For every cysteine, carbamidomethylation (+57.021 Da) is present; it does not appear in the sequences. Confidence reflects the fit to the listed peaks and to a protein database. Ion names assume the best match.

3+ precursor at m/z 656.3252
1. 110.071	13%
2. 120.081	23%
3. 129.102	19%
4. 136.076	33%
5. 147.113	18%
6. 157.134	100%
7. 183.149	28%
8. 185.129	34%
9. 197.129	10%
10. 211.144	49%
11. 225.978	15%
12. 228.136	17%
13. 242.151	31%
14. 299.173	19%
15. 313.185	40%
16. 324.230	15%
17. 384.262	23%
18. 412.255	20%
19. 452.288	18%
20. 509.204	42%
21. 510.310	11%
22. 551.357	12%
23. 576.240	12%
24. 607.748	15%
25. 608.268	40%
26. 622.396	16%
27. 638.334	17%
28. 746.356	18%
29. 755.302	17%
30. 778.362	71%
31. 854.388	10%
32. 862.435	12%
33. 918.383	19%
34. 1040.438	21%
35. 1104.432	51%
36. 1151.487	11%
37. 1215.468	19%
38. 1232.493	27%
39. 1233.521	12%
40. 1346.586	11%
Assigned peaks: 147.113: y1 +K | 509.204: y4 +SCD | 608.268: y5 +V | 755.302: y6 +M[Oxidation] | 918.383: y7 +Y | 1104.432: y9 +GE | 1232.493: y10 +Q | 778.362: y13++ +PLI | 185.129: b2 +AI | 242.151: b3 +G | 313.185: b4 +A | 412.255: b5 +V | 622.396: b7 +PL | 129.102: y1-H2O | 1040.438: y9-CH4SO | 1215.468: y10-NH3 | 607.748: y10-H2O++ | 157.134: a2 | 384.262: a5 | 183.149: int(PL-CO) | 197.129: int(VP) | 211.144: int(PL) | 228.136: int(GAV) | 299.173: int(IQG) | 324.230: int(PLI) | 452.288: int(PLIQ) | 136.076: immonium Y
Putative peptide: AIGAVPLIQGEYM[Oxidation]VSCDK [secure, 99%]
Modifications: oxidation on M13 | Chemical formula: C85H139N21O28S2 | Intensity explained: 82% | Bond coverage: 12 of 17 | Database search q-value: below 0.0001 | Residues whose order the peaks leave open: A1-I2, P6-L7, G10-E11, S15-D17

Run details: Organism of origin: Scophthalmus maximus. Conditions of this sample: material: liver lipid droplets; time: 48 hours post-injection; treatment: PBS injection (control). For digestion, trypsin was used. Acquisition: HCD on Q Exactive HF.